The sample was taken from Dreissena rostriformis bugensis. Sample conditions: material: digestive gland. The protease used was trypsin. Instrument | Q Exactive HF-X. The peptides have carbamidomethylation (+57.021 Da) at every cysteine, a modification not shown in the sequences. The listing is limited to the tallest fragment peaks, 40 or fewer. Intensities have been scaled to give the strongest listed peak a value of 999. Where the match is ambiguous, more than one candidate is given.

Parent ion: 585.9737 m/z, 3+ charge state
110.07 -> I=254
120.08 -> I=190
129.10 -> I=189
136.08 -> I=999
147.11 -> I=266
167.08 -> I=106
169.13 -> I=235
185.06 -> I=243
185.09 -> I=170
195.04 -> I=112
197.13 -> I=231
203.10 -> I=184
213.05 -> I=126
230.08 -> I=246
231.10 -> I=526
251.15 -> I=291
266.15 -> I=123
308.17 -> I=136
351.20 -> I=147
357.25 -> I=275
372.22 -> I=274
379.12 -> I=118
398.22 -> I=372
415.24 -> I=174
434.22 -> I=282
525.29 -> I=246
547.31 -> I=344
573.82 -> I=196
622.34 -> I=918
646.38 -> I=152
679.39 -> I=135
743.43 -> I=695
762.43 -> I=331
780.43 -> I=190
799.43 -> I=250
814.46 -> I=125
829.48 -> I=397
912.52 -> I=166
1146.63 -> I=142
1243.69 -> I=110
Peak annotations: immonium H 110.07 | immonium F 120.08 | y1-H2O 129.10 | immonium Y 136.08 | y1 147.11 | b2-NH3 213.05 | b2 230.08 | y3 351.20 | y9^2 525.29 | y10^2 573.82 | y11^2 622.34 | y7 799.43 | y8 912.52 | y10 1146.63 | y11 1243.69
What it could be: {"DNPSVPPHLTAYLGFK": 0.99}
PTMs: none; Precursor mass error: +0.1 ppm; Matched intensity: 42%; Bonds covered: 8 of 15; Residues whose order the peaks leave open: D1-N2, P3-V5, T10-L13, G14-F15
Likely interfering peptide: IHFPLATYAPVISAEK [z=3] - b2 251.15 | b3 398.22 | y4 434.22 | y5 547.31 | y6 646.38 | b6 679.39 | y7 743.43